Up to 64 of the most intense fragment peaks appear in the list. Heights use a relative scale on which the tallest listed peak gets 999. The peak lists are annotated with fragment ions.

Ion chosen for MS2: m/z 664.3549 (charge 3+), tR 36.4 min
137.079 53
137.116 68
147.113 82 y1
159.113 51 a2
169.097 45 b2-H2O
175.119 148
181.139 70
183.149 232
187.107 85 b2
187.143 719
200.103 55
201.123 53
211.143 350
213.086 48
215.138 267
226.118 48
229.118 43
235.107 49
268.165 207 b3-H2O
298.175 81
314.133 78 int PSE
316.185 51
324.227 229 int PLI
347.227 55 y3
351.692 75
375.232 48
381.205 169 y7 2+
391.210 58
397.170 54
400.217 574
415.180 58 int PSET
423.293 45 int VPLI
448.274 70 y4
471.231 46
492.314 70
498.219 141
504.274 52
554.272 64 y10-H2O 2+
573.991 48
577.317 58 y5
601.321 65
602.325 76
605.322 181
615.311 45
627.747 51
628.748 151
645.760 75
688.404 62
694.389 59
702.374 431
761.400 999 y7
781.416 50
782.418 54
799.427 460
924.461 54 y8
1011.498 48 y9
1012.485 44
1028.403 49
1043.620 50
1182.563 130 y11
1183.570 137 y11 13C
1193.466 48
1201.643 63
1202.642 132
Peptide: VSVPLIAQGNSYPSETTVK via the M+1 peak (strong, 90%)
Chemical formula: C88H144N22O30
Calculated mass: 1989.0419 Da
Explained intensity: 32%
Source protein: Laminin subunit gamma-1 (LAMC1, P11047)
Residues: 604-622
Taxon: Homo sapiens
Residues the ladder does not order: V1-S2, V3-Q8, G9-N10, P13-S14, T17-V18

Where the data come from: Taxon: Homo sapiens. Cleavage enzyme: trypsin. Precursors were fragmented using HCD.